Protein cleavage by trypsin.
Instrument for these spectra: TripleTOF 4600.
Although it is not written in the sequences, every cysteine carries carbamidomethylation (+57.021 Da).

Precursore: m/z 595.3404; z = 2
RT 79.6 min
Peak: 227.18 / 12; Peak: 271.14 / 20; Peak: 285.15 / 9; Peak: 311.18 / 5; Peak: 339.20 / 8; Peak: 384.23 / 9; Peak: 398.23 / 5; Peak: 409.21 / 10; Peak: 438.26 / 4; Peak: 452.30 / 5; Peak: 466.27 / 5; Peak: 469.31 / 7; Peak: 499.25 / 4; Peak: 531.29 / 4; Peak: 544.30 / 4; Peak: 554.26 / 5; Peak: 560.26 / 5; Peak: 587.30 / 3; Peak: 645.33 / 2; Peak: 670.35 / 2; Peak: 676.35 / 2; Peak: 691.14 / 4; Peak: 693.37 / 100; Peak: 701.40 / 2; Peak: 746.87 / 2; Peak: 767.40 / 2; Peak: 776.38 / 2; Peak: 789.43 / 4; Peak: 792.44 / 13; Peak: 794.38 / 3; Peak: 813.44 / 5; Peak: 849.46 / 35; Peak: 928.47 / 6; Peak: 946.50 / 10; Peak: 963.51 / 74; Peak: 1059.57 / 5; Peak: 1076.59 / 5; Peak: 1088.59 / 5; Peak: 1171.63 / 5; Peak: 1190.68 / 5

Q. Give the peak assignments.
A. 409.21 is y(3), 693.37 is y(6), 792.44 is y(7), 849.46 is y(8), 963.51 is y(9), 1076.59 is y(10), 227.18 is b(2), 676.35 is y(6)-NH3, 1059.57 is y(10)-NH3, 384.23 is internal-LNGV

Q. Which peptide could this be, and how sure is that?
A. LLNGVVGQYAR [high, 99%]